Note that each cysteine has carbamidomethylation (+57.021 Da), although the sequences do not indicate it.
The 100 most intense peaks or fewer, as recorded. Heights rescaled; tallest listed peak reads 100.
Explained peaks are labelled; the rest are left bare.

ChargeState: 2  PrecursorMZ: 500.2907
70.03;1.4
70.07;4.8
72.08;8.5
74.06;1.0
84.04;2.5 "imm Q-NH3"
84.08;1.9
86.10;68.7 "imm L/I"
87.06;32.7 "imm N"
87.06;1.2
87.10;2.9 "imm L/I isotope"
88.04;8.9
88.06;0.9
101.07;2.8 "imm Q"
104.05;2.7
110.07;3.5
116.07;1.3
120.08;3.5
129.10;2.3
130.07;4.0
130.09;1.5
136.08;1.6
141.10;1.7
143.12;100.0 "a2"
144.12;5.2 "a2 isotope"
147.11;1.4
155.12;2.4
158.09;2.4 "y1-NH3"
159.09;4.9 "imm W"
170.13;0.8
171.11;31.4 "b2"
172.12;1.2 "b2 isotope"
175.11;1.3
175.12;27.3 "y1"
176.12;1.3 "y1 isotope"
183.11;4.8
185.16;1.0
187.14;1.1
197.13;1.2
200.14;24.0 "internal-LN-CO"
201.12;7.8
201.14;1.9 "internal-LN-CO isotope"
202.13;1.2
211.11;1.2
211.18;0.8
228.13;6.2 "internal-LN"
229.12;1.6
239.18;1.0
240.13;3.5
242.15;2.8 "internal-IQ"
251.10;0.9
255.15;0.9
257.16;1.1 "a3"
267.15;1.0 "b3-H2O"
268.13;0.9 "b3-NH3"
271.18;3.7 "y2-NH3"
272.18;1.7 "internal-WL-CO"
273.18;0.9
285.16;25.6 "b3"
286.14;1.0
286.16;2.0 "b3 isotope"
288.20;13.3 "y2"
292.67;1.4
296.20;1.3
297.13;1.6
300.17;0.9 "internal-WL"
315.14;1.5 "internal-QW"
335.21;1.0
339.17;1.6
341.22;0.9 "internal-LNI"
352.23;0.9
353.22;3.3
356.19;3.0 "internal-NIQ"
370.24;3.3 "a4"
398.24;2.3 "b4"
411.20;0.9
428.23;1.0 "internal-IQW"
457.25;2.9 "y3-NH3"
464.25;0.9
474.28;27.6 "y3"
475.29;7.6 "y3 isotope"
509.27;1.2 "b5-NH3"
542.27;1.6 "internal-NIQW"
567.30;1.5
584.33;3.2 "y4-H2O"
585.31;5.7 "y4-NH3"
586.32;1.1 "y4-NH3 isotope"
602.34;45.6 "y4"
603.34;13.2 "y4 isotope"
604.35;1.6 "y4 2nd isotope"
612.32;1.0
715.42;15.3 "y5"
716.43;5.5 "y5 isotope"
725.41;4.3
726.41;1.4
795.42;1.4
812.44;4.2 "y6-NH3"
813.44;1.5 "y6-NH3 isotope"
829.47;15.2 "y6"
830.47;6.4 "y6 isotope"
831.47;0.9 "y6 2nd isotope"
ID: GLNIQWLR, probability 99%
Modifications: none; Bond coverage: 6 of 7; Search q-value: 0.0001; Protein: Bile salt export pump (LOC127378842, A0A8C4HBF1); Order not shown by the fragments: G1-L2

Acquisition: Species sampled: Dicentrarchus labrax. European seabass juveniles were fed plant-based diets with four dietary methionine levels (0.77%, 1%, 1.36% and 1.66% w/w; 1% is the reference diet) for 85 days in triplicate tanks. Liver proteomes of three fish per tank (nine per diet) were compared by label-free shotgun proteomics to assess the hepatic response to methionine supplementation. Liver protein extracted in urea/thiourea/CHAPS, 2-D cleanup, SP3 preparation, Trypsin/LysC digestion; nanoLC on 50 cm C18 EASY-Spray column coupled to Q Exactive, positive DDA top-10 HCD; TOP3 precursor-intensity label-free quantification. Recorded for this sample: material: liver; time: 85 days of feeding. The peptides come from proteins digested with trypsin. Spectra from Q Exactive.